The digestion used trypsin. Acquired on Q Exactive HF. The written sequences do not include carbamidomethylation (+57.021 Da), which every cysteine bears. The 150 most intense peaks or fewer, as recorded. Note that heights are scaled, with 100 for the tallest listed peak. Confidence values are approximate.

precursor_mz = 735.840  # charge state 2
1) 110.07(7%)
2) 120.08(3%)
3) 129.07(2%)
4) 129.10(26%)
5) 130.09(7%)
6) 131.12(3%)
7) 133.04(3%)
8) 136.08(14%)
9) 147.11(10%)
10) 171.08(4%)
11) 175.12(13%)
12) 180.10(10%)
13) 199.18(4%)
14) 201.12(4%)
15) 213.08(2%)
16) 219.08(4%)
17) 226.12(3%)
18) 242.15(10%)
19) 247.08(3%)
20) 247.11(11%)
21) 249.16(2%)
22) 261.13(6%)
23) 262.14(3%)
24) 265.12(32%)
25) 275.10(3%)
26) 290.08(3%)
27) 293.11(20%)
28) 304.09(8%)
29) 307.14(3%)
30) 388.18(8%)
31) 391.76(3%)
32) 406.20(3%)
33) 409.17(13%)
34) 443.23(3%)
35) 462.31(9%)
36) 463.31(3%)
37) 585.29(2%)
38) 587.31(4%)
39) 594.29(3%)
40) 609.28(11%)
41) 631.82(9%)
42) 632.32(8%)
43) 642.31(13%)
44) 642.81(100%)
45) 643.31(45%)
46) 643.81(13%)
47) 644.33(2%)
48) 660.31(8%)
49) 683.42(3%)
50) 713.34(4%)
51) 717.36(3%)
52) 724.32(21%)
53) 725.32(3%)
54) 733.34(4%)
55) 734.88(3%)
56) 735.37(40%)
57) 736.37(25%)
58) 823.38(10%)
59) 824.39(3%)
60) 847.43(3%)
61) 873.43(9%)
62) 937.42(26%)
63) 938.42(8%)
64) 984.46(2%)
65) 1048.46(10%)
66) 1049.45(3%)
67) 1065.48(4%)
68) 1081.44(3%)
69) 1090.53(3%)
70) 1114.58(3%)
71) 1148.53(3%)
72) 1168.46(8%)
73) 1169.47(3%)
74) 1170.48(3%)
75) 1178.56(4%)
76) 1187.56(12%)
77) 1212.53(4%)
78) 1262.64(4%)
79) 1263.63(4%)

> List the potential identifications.
EYLQNVDSIM(ox)DK, 99%

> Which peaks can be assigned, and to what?
ion	m/z
y1+	147.11
y2+	262.14
y3+	409.17
y5+	609.28
y6+	724.32
y7+	823.38
y8+	937.42
y9+	1065.48
y10+	1178.56
b2+	293.11
b3+	406.20
y1-H2O+	129.10
y1-NH3+	130.09
y8-CH4SO+	873.43
y9-NH3+	1048.46
y10-CH4SO+	1114.58
b2-H2O+	275.10
b3-H2O+	388.18
a2+	265.12
imm. Y	136.08
y6+ M+1	725.32
y7+ M+1	824.39
y8+ M+1	938.42

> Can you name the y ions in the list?
y1, y2, y3, y5, y6, y7, y8, y9 and y10.

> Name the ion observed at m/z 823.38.
What appears at m/z 823.38 is y7+, namely the last 7 residues (VDSIMDK), charge 1+.

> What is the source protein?
Enhancer of mRNA-decapping protein 4 (A0A7M7QHE3), residues 850 to 861.

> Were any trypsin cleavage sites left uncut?
None present.